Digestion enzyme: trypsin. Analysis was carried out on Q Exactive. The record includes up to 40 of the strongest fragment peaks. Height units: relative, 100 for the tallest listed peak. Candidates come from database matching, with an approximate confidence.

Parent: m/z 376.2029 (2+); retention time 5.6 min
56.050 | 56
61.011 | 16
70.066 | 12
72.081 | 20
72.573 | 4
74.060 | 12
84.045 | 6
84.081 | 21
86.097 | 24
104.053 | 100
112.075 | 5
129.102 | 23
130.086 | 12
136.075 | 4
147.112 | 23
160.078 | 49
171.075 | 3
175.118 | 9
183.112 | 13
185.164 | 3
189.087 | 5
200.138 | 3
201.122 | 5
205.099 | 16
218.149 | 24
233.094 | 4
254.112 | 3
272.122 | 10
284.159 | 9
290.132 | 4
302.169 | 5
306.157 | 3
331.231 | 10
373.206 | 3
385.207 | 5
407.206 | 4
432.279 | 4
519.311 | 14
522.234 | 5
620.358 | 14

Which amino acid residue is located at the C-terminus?
Lysine [K].

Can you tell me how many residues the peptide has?
7 amino acid residues.

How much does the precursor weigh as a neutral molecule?
Neutral mass: 750.391 Da; formula: (m/z − 1.00728) × 2.

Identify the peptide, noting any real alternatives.
1. MTSTLAK: 0.99

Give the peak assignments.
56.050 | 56 ?
61.011 | 16 ?
70.066 | 12 ?
72.081 | 20 ?
72.573 | 4 ?
74.060 | 12 immonium T
84.045 | 6 ?
84.081 | 21 immonium K-NH3
86.097 | 24 immonium L/I
104.053 | 100 immonium M
112.075 | 5 ?
129.102 | 23 y1-H2O
130.086 | 12 y1-NH3
136.075 | 4 ?
147.112 | 23 y1
160.078 | 49 ?
171.075 | 3 TS-H2O internal
175.118 | 9 ?
183.112 | 13 ?
185.164 | 3 ?
189.087 | 5 TS internal
200.138 | 3 y2-H2O
201.122 | 5 y2-NH3
205.099 | 16 a2
218.149 | 24 y2
233.094 | 4 b2
254.112 | 3 ?
272.122 | 10 TST-H2O internal
284.159 | 9 ?
290.132 | 4 TST internal
302.169 | 5 y6-NH3^2
306.157 | 3 ?
331.231 | 10 y3
373.206 | 3 STLA internal
385.207 | 5 ?
407.206 | 4 ?
432.279 | 4 y4
519.311 | 14 y5
522.234 | 5 ?
620.358 | 14 y6

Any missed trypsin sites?
None were missed.

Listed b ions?
b2.